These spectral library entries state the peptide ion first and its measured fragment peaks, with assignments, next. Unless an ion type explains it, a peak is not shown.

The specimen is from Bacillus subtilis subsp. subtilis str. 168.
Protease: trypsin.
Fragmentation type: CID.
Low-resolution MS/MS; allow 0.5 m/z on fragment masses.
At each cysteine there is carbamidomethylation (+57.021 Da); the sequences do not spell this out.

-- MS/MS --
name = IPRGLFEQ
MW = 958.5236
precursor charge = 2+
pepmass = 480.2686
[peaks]
mz[146.98] = 11 y1
mz[211.11] = 3 b2
mz[258.08] = 19 y2-H2O
mz[276.05] = 4 y2
mz[349.24] = 3 b3-H2O
mz[367.23] = 7 b3
mz[407.25] = 9 b4-NH3 or b7(2+)
mz[414.88] = 14 y7-H2O(2+)
mz[423.59] = 31 y7(2+) or y3
mz[424.26] = 14 b4
mz[471.47] = 59 parent-H2O(2+)
mz[537.41] = 17 b5
mz[538.36] = 3 b5 13C
mz[593.24] = 3 y5
mz[684.45] = 54 b6
mz[685.47] = 13 b6 13C
mz[749.50] = 7 y6
mz[750.53] = 2 y6 13C
mz[813.53] = 100 b7
mz[814.50] = 33 b7 13C
mz[828.62] = 5 y7-H2O
mz[846.50] = 20 y7
mz[847.66] = 6 y7 13C
Confidence: high, 99%

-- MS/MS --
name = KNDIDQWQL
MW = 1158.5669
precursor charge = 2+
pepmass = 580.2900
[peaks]
mz[215.12] = 15 a2
mz[242.19] = 9 y2-H2O
mz[243.16] = 32 b2
mz[260.16] = 9 y2
mz[358.36] = 9 b3
mz[443.32] = 15 a4
mz[446.34] = 19 y3
mz[471.33] = 54 b4
mz[514.77] = 80 b8(2+)
mz[571.55] = 59 parent-H2O(2+)
mz[689.44] = 100 y5
mz[714.40] = 54 b6
mz[802.56] = 11 y6
mz[900.50] = 45 b7
mz[917.60] = 70 y7
mz[1028.54] = 11 b8
Confidence: high, 99%